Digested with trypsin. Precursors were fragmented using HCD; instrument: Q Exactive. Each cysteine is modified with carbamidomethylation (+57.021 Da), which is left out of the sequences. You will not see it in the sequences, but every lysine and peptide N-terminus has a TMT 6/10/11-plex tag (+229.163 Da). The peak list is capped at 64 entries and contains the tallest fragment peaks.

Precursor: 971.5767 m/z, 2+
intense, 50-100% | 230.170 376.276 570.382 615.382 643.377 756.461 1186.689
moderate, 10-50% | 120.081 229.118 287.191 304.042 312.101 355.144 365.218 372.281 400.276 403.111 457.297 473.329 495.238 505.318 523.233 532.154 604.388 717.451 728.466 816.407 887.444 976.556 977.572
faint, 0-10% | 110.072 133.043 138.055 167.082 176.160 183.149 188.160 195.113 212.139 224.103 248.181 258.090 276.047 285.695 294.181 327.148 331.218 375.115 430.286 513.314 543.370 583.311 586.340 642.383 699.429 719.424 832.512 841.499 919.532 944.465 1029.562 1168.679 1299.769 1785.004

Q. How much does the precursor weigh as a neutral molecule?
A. The neutral mass is 1941.139 Da, from (m/z − 1.00728) × 2.

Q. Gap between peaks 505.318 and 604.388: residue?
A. The gap amounts to 99.070; the matching residue is valine (V) at residue mass 99.068.

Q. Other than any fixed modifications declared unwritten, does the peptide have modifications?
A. No.

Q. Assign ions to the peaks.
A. y1 +K (376.276); y2 +E (505.318); y3 +V (604.388); y6 +SLD (919.532); y7 +G (976.556); y9 +PI (1186.689); y10 +I (1299.769); b1 +G (287.191); b2 +I (400.276); b3 +G (457.297); b4 +W (643.377); b5 +I (756.461); y9-H2O (1168.679); a2 (372.281); a4 (615.382); a5 (728.466); int(PIGSLD) (583.311); whole tag (230.170)

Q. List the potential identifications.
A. GIGWIPIGSLDVEK, probability 0.99

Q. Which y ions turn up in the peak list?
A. y1, y2, y3, y6, y7, y9 and y10.

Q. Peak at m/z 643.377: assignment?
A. The ion b4 accounts for m/z 643.377: the first 4 residues (GIGW), charge 1+.

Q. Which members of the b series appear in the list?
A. b1, b2, b3, b4 and b5.